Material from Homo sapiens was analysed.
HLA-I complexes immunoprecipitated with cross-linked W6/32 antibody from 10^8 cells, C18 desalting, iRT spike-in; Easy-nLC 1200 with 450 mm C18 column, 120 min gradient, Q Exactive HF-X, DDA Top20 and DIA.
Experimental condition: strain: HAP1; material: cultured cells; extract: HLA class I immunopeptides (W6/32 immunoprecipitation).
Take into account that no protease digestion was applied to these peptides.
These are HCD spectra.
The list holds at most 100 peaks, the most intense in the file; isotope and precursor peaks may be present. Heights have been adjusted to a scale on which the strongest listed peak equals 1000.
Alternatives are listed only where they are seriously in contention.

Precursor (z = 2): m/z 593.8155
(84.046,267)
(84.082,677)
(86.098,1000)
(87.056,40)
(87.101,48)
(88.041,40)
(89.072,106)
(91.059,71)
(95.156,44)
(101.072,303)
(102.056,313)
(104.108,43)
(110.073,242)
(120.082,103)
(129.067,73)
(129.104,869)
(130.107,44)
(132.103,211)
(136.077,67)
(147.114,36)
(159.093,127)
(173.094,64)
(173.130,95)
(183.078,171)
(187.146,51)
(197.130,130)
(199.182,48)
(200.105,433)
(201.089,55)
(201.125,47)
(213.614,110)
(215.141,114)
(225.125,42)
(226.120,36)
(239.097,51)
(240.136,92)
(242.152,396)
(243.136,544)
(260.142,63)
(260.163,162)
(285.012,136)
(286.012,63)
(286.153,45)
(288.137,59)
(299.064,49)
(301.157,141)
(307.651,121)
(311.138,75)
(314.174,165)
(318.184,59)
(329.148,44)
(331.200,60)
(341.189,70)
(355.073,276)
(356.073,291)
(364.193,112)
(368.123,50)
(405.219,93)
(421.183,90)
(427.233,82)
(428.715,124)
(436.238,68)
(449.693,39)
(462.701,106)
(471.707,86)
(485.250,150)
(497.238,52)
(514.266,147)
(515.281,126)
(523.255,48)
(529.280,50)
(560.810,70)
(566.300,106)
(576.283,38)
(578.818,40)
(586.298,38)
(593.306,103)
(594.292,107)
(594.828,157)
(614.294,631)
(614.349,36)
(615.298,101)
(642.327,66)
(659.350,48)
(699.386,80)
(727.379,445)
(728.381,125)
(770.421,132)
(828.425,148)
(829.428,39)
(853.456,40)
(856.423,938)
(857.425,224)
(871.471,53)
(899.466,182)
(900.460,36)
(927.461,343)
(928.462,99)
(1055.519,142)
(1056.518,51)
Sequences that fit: {"REAQELEAQL": 0.99}
Modified residues: none; Calculated mass: 1185.5990 Da; Error: +14.7 ppm; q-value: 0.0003; Protein match: Pleckstrin homology domain-containing family M member 2 (PLEKHM2, Q8IWE5); Position in protein: 522-531; Species: Homo sapiens
Explained peaks: imm(E-H2O) (84.05), imm(L/I) (86.10), imm(L/I) 13C (87.10), imm(Q) (101.07), imm(E) (102.06), y(1) (132.10), y(2)-H2O (242.15), y(2)-NH3 (243.14), y(2) (260.16), b(2) (286.15), b(5) 2+ (307.65), int. EAQ-H2O (311.14), y(3)-NH3 (314.17), int. EAQ (329.15), y(3) (331.20), b(6) 2+ (364.19), b(7) 2+ (428.72), b(4) (485.25), a(5) (586.30), b(5) (614.29), b(5) 13C (615.30), a(6) (699.39), b(6) (727.38), b(6) 13C (728.38), a(7) (828.43), a(7) 13C (829.43), b(7) (856.42), b(7) 13C (857.43), a(8) (899.47), a(8) 13C (900.46), b(8) (927.46), b(8) 13C (928.46), b(9) (1055.52), b(9) 13C (1056.52)